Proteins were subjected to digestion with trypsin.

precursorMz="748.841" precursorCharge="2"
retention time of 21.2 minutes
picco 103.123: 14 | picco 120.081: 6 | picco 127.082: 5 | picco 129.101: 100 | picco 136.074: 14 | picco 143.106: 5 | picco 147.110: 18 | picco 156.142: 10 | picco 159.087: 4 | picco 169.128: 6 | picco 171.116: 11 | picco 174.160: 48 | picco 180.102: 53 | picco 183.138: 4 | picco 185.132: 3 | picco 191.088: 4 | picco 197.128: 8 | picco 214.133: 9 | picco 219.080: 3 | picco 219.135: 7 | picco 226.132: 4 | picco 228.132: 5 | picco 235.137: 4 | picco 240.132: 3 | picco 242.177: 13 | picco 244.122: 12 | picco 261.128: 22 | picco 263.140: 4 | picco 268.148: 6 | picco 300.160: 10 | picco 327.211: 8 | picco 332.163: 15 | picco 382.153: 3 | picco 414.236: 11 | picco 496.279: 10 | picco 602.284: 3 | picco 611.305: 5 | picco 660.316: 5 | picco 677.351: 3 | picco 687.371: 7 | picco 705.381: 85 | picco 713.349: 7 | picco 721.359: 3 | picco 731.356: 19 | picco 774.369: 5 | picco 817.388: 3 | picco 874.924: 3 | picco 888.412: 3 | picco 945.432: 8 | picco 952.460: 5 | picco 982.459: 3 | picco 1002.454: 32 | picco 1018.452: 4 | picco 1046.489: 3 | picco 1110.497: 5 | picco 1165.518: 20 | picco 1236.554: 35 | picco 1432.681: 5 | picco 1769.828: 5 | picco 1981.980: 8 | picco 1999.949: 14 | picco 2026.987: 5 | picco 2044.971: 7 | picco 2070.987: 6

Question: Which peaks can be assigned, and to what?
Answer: y4 (496.28) | y5 (611.31) | y6 (774.37) | y7 (888.41) | y8 (945.43) | y9 (1002.45) | y10 (1165.52) | y11 (1236.55) | b2 (261.13) | b3 (332.16) | y1-H2O (129.10) | b2-CH4SO (197.13) | imm(Y) (136.07)

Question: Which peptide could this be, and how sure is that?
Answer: {"LM(ox)AYGGNYDSYVK": "99%"}

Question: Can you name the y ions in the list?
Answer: y4, y5, y6, y7, y8, y9, y10 and y11.

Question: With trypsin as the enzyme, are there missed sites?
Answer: Zero.

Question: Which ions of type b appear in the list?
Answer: b2 and b3.